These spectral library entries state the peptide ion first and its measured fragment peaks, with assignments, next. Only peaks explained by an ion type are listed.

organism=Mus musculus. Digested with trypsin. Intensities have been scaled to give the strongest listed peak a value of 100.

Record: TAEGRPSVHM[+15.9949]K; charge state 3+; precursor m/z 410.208
moz=102.055, h=16, id=immonium E;
moz=104.053, h=8, id=immonium M;
moz=110.072, h=45, id=immonium H;
moz=129.102, h=100, id=y1-H2O;
moz=130.087, h=21, id=y1-NH3;
moz=145.097, h=87, id=a2;
moz=147.113, h=27, id=y1;
moz=155.081, h=9, id=b2-H2O;
moz=173.092, h=32, id=b2;
moz=230.150, h=14, id=y2-CH4SO;
moz=294.148, h=18, id=y2;
moz=343.172, h=8, id=EGR internal;
moz=432.244, h=10, id=y8-CH4SO++;
moz=464.244, h=13, id=y8++;
moz=496.767, h=44, id=y9-CH4SO++;
moz=528.767, h=22, id=y9++;
moz=532.285, h=26, id=y10-CH4SO++;
moz=564.286, h=15, id=y10++
Probability correct: 99%

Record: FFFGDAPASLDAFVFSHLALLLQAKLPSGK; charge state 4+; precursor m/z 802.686
moz=120.081, h=100, id=immonium F;
moz=129.103, h=8, id=y1-H2O;
moz=141.102, h=8, id=AP-CO internal;
moz=147.113, h=5, id=y1;
moz=169.097, h=12, id=AP internal;
moz=256.129, h=6, id=PAS internal;
moz=267.149, h=61, id=a2;
moz=295.144, h=30, id=b2;
moz=320.124, h=24, id=FGD internal;
moz=388.219, h=33, id=y4;
moz=391.162, h=8, id=FGDA internal;
moz=484.237, h=7, id=PASLD internal;
moz=501.302, h=8, id=y5;
moz=700.436, h=7, id=y7;
moz=828.491, h=7, id=y8;
moz=841.822, h=8, id=y24+++;
moz=842.150, h=17, id=y24+++ iso1;
moz=862.016, h=6, id=y16++;
moz=941.577, h=9, id=y9;
moz=985.081, h=7, id=y18++;
moz=1020.599, h=5, id=y19++;
moz=1021.101, h=8, id=y19++ iso1;
moz=1054.656, h=6, id=y10;
moz=1078.120, h=10, id=y20++;
moz=1167.741, h=5, id=y11;
moz=1178.191, h=6, id=y22++;
moz=1213.696, h=6, id=y23++;
moz=1238.786, h=6, id=y12;
moz=1262.222, h=8, id=y24++;
moz=1262.722, h=15, id=y24++ iso1
Probability correct: 99%